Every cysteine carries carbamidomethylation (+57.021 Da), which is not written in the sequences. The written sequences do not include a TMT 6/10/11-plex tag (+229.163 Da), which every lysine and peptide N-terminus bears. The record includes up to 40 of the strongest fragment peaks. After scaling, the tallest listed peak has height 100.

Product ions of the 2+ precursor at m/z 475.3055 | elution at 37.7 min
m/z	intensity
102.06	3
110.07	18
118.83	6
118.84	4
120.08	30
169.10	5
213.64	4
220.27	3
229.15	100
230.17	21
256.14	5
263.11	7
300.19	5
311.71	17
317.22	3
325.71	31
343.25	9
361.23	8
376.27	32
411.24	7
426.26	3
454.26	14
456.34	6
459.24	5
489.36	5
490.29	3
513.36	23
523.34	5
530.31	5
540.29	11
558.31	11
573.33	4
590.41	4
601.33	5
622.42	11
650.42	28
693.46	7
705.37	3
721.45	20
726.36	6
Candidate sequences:
1. LLGHAPL, probability 0.90
Molecular formula: C42[13C]4H77N10[15N]O10
Matched intensity: 58%
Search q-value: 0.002
Protein match: DUF1847 domain-containing protein (DQK91_04405, A0A6P1ZKR5)
Organism: Oceanidesulfovibrio marinus
Observed mass: 948.596 Da
Specificity: one end was not made by the enzyme
Order not fixed by the main ion series: P6-L7
Fragment ions: 229.15 y2, 300.19 y3, 343.25 b1, 456.34 b2, 513.36 b3, 650.42 b4, 325.71 b4(2+), 721.45 b5, 361.23 b5(2+), 622.42 a4, 693.46 a5, 169.10 internal AP, 110.07 immonium H, 230.17 tag ion

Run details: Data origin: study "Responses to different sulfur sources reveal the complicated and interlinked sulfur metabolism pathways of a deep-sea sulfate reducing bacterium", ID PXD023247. Organism of origin: Oceanidesulfovibrio marinus. The sample: run type: fraction series; strain: CS1; material: cells. The digest was prepared with trypsin. Note that the data were acquired on Q Exactive Plus with HCD fragmentation.